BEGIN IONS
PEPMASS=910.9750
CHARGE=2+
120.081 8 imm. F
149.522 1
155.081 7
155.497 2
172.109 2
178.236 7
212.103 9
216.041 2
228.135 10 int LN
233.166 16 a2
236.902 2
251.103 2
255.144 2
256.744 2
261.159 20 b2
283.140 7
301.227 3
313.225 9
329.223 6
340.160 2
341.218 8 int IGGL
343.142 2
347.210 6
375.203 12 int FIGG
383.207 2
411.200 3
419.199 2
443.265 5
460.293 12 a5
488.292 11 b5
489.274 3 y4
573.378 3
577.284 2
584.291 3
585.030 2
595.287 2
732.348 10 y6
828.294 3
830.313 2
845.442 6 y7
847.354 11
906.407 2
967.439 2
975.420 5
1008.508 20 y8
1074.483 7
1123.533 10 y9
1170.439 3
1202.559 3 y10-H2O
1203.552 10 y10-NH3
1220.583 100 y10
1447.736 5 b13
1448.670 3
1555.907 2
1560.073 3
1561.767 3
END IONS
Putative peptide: IFIGGLPN(+0.98)YLNEDQVK (confidence 99%)
PTMs: deamidation on N8
Calculated mass: 1819.9356 Da
Bond coverage: 9 of 15
Precursor neutral mass: 1819.935 Da
Order not shown by the fragments: I1-F2, I3-G5, N11-E12, Q14-K16

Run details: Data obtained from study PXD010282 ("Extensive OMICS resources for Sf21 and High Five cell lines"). The study's record names Spodoptera frugiperda and Trichoplusia ni. Sample details: strain: High Five; material: cells; extract: tryptic peptides, high pH reversed-phase prefractionated; method: MaxQuant Andromeda peak list, HCD FTMS. Cleavage enzyme: trypsin. The peak lists were processed by MaxQuant, which moves fragments of known charge to their 1+ m/z.